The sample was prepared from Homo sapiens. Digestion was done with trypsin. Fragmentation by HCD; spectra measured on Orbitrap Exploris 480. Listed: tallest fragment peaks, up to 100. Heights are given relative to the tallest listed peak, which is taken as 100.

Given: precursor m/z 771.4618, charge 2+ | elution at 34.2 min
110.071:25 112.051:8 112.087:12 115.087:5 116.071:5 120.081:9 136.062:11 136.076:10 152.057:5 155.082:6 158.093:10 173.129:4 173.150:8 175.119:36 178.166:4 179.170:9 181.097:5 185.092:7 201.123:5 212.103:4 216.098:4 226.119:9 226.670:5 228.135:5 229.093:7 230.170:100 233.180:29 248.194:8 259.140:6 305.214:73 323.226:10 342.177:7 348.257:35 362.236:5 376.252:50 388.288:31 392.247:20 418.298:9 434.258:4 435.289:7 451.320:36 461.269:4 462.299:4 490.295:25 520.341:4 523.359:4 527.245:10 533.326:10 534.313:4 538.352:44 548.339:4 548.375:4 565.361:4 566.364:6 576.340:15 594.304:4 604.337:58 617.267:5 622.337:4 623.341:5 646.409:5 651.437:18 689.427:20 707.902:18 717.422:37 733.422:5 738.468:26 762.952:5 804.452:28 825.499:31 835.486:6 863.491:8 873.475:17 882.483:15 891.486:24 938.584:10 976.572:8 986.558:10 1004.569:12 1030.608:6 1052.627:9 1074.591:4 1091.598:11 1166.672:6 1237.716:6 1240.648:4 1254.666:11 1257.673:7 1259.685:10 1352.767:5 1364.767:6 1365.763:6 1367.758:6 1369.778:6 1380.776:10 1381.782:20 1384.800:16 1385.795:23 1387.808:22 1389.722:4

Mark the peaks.
m/z 451.320: y1
m/z 538.352: y2
m/z 651.437: y3
m/z 738.468: y4
m/z 825.499: y5
m/z 938.584: y6
m/z 1052.627: y7
m/z 1166.672: y8
m/z 376.252: b1
m/z 490.295: b2
m/z 604.337: b3
m/z 717.422: b4
m/z 804.452: b5
m/z 891.486: b6
m/z 1004.569: b7
m/z 1091.598: b8
m/z 520.341: y2-H2O
m/z 873.475: b6-H2O
m/z 986.558: b7-H2O
m/z 348.257: a1
m/z 462.299: a2
m/z 576.340: a3
m/z 689.427: a4
m/z 863.491: a6
m/z 976.572: a7
m/z 762.952: p-NH3++
m/z 342.177: internal-NNL
m/z 305.214: intact tag

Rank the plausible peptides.
[+304.2071]-ANNLSSLSK[+304.2071]
ID confidence: 99%

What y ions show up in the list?
y1, y2, y3, y4, y5, y6, y7 and y8.